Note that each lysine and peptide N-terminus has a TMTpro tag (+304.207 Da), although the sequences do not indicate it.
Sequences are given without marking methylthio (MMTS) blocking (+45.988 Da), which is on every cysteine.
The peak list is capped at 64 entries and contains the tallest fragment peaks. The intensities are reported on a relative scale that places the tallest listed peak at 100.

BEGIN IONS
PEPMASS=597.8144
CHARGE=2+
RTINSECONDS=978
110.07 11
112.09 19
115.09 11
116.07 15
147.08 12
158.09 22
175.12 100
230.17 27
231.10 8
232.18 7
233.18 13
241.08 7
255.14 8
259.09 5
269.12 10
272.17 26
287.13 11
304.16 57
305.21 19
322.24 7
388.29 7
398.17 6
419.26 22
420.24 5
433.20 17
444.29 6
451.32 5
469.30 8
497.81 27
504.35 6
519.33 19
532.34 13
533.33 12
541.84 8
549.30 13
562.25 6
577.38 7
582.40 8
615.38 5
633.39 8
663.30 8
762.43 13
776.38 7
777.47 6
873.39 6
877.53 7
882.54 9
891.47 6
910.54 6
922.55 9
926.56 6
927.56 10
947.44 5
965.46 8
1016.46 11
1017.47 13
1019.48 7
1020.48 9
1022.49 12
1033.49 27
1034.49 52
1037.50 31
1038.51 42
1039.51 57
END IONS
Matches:
#1 NLTEEER - near certain
Modified residues: only the fixed ones
Monoisotopic mass: 1193.6213 Da
Precursor mass error: -5.9 ppm
Bonds covered: 6 of 6
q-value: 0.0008
Organism: Homo sapiens
Order not shown by the fragments: none
Peak labels:
m/z 112.09: imm R-NH3
m/z 158.09: y(1)-NH3
m/z 175.12: y(1)
m/z 287.13: y(2)-NH3
m/z 304.16: y(2)
m/z 305.21: cleaved tag
m/z 419.26: b(1)
m/z 433.20: y(3)
m/z 504.35: a(2)
m/z 532.34: b(2)
m/z 562.25: y(4)
m/z 615.38: b(3)-H2O
m/z 633.39: b(3)
m/z 663.30: y(5)
m/z 762.43: b(4)
m/z 776.38: y(6)
m/z 891.47: b(5)

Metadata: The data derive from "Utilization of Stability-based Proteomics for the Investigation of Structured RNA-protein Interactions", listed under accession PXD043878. Derived from Homo sapiens. Cleavage enzyme: trypsin. Instrument = Orbitrap Exploris 480; fragmentation = HCD.